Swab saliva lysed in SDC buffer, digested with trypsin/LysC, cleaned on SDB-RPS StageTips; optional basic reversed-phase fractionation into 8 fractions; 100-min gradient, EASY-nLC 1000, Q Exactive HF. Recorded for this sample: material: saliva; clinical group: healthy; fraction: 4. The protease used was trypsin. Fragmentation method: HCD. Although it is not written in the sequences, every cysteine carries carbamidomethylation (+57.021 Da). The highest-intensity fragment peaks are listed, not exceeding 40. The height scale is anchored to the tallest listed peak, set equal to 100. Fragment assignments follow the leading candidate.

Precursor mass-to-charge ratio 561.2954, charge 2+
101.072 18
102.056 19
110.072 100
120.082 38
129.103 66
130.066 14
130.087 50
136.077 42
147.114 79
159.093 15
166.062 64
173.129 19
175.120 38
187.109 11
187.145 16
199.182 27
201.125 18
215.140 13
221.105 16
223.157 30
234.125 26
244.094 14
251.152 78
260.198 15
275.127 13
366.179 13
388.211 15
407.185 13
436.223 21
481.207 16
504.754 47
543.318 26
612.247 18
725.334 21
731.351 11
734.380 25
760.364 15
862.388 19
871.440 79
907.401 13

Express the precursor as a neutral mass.
Computed: 1120.576 Da. Method: (m/z − 1.00728) × 2.

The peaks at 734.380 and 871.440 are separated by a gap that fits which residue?
A residue mass of 137.059, that of histidine (H), matches the observed gap of 137.060.

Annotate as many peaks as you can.
y1+ +K at 147.114, y2+ +L at 260.198, y6+ at 734.380, y7+ +H at 871.440, y7++ at 436.223, y8++ +H at 504.754, b2+ +IH at 251.152, b3+ +H at 388.211, b6+ +LDD at 731.351, b6++ at 366.179, b7+ +M at 862.388, y1-H2O+ at 129.103, y1-NH3+ at 130.087, a2+ at 223.157, int HH at 275.127, int HLDD at 481.207, Imm-H at 110.072

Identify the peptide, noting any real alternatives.
IHHLDDMLK (0.99)

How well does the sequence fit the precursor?
m/z (calc) = 561.2922; error = +5.6 ppm.

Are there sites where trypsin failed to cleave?
Missed cleavages: none.

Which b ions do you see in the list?
b2, b3, b6 and b7.

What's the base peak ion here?
mz=110.072; ion=Imm-H; description=the immonium ion of histidine